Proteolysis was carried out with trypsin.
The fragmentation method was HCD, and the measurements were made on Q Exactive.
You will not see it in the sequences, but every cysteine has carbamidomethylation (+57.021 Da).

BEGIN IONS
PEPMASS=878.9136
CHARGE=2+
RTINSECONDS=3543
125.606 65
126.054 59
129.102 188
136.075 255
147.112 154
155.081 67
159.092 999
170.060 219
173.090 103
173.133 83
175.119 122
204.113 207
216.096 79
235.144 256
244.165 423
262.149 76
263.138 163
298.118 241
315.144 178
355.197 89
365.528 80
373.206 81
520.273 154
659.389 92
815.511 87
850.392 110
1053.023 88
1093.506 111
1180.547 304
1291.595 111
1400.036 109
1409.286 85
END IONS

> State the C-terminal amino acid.
Lysine, K.

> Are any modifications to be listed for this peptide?
Modifications to report: none.

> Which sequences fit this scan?
YVWQSTAANTDFEPK 99%

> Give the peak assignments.
129.102 = y1-H2O, 136.075 = imm(Y), 147.112 = y1, 155.081 = internal-TA-H2O, 159.092 = imm(W), 173.090 = internal-TA, 216.096 = internal-QS, 235.144 = a2, 244.165 = y2, 263.138 = b2, 315.144 = internal-WQ, 355.197 = y3-H2O, 373.206 = y3, 520.273 = y4, 850.392 = y7, 1093.506 = y10, 1180.547 = y11

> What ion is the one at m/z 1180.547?
m/z 1180.547: y11, the last 11 residues (STAANTDFEPK), charge 1+.

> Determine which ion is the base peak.
Assignment for m/z 159.092: imm(W), i.e. the immonium ion of tryptophan.

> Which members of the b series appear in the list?
b2.

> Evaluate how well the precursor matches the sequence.
The expected m/z is 878.9125, making the error +1.3 ppm.